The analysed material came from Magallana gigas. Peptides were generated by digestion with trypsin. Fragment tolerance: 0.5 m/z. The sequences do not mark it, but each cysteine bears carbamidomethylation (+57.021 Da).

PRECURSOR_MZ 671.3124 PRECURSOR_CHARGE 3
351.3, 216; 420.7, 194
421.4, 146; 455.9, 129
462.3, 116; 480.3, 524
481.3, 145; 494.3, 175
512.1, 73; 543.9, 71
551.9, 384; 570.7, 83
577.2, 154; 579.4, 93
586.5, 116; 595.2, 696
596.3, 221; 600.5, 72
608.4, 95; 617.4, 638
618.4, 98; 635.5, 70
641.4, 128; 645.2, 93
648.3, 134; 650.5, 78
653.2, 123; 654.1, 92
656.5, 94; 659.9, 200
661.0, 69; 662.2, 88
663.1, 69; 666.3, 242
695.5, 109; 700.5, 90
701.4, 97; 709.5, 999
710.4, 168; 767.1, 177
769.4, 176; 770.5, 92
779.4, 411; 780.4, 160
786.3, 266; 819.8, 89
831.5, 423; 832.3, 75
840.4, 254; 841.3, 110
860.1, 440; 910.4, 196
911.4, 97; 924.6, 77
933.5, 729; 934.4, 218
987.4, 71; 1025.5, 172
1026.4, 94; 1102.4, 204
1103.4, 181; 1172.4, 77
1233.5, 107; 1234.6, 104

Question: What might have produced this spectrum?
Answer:
  HNFLEQAFDMLADEGFK [very strong, 99%]

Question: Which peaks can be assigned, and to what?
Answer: {"y3": 351.3, "b7(2+)": 420.7, "y8(2+)": 455.9, "y4-H2O": 462.3, "y4": 480.3, "y4 M+1": 481.3, "b8(2+)": 494.3, "b4": 512.1, "b9(2+)": 551.9, "y5-H2O": 577.2, "y5": 595.2, "y5 M+1": 596.3, "b10-H2O(2+)": 608.4, "b10(2+)": 617.4, "b5": 641.4, "y6-H2O": 648.3, "y6": 666.3, "b12-H2O(2+)": 700.5, "b12(2+)": 709.5, "b13(2+)": 767.1, "b6": 769.4, "b6 M+1": 770.5, "y7": 779.4, "y7 M+1": 780.4, "b14(2+)": 831.5, "b7": 840.4, "b7 M+1": 841.3, "b15(2+)": 860.1, "y8": 910.4, "y8 M+1": 911.4, "b16-H2O(2+)": 924.6, "b16(2+)": 933.5, "b8": 987.4, "y9": 1025.5, "y9 M+1": 1026.4, "b9": 1102.4, "y10": 1172.4, "b10": 1233.5, "b10 M+1": 1234.6}

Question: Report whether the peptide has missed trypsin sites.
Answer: None were missed.

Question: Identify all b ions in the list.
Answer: b4, b5, b6, b7, b8, b9, b10, b12, b13, b14, b15 and b16.

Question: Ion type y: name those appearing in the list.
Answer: y3, y4, y5, y6, y7, y8, y9 and y10.